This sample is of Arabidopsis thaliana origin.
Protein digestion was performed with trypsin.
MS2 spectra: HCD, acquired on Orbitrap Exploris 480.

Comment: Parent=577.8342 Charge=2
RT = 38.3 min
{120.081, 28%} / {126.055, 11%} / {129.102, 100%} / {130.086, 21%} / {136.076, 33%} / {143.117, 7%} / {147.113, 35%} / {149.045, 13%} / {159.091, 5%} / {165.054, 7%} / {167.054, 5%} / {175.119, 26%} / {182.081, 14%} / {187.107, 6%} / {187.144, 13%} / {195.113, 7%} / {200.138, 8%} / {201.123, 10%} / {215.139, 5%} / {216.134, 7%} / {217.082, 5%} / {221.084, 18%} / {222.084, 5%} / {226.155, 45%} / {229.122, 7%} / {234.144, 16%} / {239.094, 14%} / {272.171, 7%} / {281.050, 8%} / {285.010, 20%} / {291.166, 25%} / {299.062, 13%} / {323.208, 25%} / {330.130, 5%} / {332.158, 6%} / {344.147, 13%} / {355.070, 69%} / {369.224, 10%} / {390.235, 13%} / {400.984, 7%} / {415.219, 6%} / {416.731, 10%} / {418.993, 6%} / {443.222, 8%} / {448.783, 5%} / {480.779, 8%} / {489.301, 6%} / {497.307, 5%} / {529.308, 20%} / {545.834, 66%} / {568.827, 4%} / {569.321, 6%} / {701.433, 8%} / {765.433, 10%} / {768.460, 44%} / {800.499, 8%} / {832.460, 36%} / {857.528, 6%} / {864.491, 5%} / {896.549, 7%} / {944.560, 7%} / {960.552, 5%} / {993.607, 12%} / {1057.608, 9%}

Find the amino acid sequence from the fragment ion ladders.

The precursor at m/z 577.8342 with charge 2+ has a neutral mass of 1153.654 Da.

The y-ion series, read from the C-terminus, with a start of 19.018 (water plus a proton):
y1 147.113: +128.095 = K
y2 234.144: +87.031 = S
y3 291.166: +57.022 = G
y4 390.235: +99.069 = V
y5 489.301: +99.066 = V
y? 832.460: +343.159 = residues not identified by this step
y? 960.552: +128.092 = K
y? 1057.608: +97.056 = P
Beyond the last y ion, up to the whole peptide (MH+): 97.05 = P

We read the b series from the N-terminus, starting from a proton (1.007):
b2 195.113: +194.106 = a gap consistent with P + P
b3 323.208: +128.095 = K
b? 765.433: +442.225 = residues not identified by this step

That gives PPK[gap 343.159]VVGSK; these steps do not settle the rest.

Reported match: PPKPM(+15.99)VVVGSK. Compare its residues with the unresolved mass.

343.159: PM(+15.99)V, 343.157 by calculation
Whole peptide: calculated 1153.653 Da, measured 1153.654.

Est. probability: 98%
Peak annotations: 147.113 is y1 | 234.144 is y2 | 291.166 is y3 | 390.235 is y4 | 489.301 is y5 | 832.460 is y8 | 416.731 is y8++ | 960.552 is y9 | 480.779 is y9++ | 1057.608 is y10 | 529.308 is y10++ | 195.113 is b2 | 323.208 is b3 | 765.433 is b7 | 129.102 is y1-H2O | 130.086 is y1-NH3 | 216.134 is y2-H2O | 768.460 is y8-CH4SO | 448.783 is y9-CH4SO++ | 993.607 is y10-CH4SO | 497.307 is y10-CH4SO++ | 701.433 is b7-CH4SO | 800.499 is b8-CH4SO | 857.528 is b9-CH4SO | 944.560 is b10-CH4SO | 545.834 is prec-CH4SO++ | 568.827 is prec-H2O++ | 569.321 is prec-NH3++